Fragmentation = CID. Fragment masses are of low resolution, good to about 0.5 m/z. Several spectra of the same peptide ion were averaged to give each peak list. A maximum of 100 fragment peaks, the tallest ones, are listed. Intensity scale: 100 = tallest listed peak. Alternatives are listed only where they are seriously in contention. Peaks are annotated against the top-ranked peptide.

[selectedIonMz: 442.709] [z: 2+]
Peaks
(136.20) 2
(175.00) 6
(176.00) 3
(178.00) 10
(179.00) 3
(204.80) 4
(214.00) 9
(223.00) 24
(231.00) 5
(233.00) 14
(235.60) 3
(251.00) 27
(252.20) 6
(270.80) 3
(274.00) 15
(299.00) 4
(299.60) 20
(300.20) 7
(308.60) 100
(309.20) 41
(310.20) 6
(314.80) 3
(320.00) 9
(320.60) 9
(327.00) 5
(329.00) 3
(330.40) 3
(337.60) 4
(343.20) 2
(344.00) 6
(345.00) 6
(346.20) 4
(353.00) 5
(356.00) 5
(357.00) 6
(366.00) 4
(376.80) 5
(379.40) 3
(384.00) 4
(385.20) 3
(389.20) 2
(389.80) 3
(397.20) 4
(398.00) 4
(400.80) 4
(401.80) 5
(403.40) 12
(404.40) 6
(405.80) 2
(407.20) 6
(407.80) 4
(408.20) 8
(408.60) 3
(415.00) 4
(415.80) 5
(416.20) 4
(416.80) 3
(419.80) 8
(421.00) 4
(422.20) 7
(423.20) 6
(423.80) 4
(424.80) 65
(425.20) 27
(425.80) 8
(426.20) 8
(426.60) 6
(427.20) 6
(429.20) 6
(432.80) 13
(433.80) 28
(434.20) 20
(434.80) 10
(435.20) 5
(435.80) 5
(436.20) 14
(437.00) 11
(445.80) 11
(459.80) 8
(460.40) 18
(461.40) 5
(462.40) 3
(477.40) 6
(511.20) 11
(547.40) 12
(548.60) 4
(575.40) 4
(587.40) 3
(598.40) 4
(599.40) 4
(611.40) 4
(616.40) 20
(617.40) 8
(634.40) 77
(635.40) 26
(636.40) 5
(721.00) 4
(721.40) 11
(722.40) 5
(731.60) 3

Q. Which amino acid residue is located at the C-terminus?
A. R (arginine).

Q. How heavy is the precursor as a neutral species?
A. 883.403 Da, where the mass equals 2 times (m/z − 1.00728).

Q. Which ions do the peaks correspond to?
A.
y3 +EVR	403.40
y4 +G	460.40
y5 +S	547.40
y6 +S	634.40
y7 +S	721.40
b2 +YS	251.00
b4 +SS	425.20
b6 +GE	611.40
y6-H2O	616.40
b2-H2O	233.00
b4-H2O	407.20
a2	223.00
y2 or y5++	274.00
p-H2O++	433.80
y4 isotope	461.40
y5 isotope	548.60
y6-H2O isotope	617.40
y6 isotope	635.40
y7 isotope	722.40

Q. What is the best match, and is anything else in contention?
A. YSSSGEVR [99%]

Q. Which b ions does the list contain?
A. b2, b4 and b6.

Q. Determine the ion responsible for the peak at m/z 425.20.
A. m/z 425.20 is identified as b4, representing the first 4 residues (YSSS), charge 1+.

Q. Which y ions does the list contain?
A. y3, y4, y5, y6 and y7.